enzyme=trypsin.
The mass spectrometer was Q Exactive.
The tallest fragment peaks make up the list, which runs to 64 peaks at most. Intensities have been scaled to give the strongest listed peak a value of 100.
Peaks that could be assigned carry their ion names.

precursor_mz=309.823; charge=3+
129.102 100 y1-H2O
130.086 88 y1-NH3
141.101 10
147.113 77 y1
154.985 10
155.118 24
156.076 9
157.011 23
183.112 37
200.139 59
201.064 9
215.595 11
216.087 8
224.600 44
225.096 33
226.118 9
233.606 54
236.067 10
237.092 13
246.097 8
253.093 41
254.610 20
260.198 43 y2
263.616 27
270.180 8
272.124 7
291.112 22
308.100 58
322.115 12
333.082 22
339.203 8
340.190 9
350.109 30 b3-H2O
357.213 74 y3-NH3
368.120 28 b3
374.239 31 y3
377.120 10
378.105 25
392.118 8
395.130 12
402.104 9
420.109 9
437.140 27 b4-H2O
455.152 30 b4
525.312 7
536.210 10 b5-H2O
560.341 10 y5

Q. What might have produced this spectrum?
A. DDHSVNLK 98%

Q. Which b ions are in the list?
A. b3 and b4.

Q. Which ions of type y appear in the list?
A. y1, y2, y3 and y5.

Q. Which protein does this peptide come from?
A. GPI anchored protein, putative (AFUA_4G09600, Q4WPK6, Aspergillus fumigatus), residues 64 to 71.

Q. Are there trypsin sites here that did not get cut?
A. Count: 0.